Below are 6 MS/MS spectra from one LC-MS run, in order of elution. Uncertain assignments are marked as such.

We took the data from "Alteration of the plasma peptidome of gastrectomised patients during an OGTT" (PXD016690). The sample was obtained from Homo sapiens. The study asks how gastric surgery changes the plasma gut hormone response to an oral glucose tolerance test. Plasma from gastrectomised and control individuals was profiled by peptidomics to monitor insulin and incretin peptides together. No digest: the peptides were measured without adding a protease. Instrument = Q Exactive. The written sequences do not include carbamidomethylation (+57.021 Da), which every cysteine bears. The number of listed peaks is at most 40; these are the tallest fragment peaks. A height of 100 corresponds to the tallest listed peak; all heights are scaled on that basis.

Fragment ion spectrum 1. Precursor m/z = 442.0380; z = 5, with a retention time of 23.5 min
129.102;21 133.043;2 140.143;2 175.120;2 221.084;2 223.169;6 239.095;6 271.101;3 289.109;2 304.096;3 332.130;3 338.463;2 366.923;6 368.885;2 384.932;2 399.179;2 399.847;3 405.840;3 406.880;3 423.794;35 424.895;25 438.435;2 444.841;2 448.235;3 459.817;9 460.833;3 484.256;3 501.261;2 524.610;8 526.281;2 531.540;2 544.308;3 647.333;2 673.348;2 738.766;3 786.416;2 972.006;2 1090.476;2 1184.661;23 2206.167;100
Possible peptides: {"SGKSFKAGVCPPKKSAQCLR": "fairly high"}
Explained intensity: 48%; Bonds covered: 6 of 19; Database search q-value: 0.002
Fragment ions:
175.120 y1+ +R
448.235 y3+ +CL
647.333 y5+ +AQ
544.308 y9++
1184.661 y10+ +P
786.416 y14++
524.610 y14+++
438.435 precursor-H2O^5
2206.167 precursor+
133.043 C(cam) immonium

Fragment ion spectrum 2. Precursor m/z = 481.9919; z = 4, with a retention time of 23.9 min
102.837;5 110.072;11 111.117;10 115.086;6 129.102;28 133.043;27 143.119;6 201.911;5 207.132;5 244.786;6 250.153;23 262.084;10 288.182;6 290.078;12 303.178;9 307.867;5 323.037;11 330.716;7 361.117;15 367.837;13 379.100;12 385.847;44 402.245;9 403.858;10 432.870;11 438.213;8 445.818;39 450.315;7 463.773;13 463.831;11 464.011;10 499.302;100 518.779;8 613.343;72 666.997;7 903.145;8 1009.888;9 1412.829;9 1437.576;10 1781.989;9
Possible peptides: {"CEAVCGKPKNPANPVQR": "fairly high"}
Explained intensity: 45%; Bonds covered: 6 of 16; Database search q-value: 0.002
Fragment ions:
303.178 y2+ +QR
402.245 y3+ +V
499.302 y4+ +P
250.153 y4++
613.343 y5+ +N
290.078 b2+ +CE
361.117 b3+ +A
438.213 b12+++
133.043 a1+
262.084 a2+

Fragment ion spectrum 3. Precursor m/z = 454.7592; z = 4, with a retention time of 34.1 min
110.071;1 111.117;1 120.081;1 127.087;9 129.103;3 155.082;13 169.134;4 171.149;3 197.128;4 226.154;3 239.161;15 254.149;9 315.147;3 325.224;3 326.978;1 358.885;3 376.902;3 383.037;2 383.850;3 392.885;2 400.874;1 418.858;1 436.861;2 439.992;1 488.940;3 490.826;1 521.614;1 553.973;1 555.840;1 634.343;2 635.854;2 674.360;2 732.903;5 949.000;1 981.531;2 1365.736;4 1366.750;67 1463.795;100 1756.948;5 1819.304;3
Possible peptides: {"GPVVPPCPGRIRHFKV": "fairly high"}
Explained intensity: 71%; Bonds covered: 5 of 15; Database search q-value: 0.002
Fragment ions:
197.128 y3++ +FKV
1366.750 y11+
1463.795 y12+ +P
155.082 b2+ +GP
254.149 b3+ +V
127.087 a2+
226.154 a3+
110.071 H immonium
120.081 F immonium

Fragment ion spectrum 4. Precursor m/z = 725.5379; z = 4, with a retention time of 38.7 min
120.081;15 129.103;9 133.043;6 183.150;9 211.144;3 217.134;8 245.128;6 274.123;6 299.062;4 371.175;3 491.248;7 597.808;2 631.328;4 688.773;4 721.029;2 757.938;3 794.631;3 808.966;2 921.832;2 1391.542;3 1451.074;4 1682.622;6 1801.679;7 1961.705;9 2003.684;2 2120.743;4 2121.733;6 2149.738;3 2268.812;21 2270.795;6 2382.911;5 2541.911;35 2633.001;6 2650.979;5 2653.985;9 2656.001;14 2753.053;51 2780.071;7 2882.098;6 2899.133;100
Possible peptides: {"FPICIFCCGCCHRSKCGMCCKT": "fairly high"}
Explained intensity: 58%; Bonds covered: 9 of 21; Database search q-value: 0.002
Fragment ions:
1801.679 y14+
1961.705 y15+ +C
2121.733 y16+ +C
2268.812 y17+ +F
794.631 y18+++ +I
2541.911 y19+ +C
688.773 y21++++ +PI
245.128 b2+ +FP
631.328 b5+ +ICI
2780.071 b21+
217.134 a2+
721.029 precursor-H2O++++
2899.133 precursor+
371.175 int PIC
120.081 F immonium
133.043 C(cam) immonium

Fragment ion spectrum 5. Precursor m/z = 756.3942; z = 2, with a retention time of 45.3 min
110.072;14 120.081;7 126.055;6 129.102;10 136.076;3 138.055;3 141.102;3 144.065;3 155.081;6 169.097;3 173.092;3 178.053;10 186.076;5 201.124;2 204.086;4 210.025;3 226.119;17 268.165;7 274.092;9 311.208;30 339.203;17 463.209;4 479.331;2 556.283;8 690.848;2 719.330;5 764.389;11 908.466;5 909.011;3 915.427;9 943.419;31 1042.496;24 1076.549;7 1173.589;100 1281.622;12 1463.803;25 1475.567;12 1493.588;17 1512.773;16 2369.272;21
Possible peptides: {"APGLPPAGSPPDSHVL": "fairly high"}
Explained intensity: 45%; Bonds covered: 6 of 15; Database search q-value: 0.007
Fragment ions:
764.389 y7+
1173.589 y12+
169.097 b2+ +AP
226.119 b3+ +G
339.203 b4+ +L
1281.622 b14+
690.848 b15++ +V
141.102 a2+
311.208 a4+
268.165 int PGL
110.072 H immonium

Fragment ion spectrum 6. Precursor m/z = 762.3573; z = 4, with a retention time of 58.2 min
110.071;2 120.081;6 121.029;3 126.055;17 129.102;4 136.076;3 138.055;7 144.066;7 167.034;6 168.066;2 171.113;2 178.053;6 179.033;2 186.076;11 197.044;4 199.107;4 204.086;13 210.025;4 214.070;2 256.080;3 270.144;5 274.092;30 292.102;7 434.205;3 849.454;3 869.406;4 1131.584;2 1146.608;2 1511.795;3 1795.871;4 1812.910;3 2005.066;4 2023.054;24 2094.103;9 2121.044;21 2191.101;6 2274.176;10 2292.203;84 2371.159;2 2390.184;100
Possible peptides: no confident match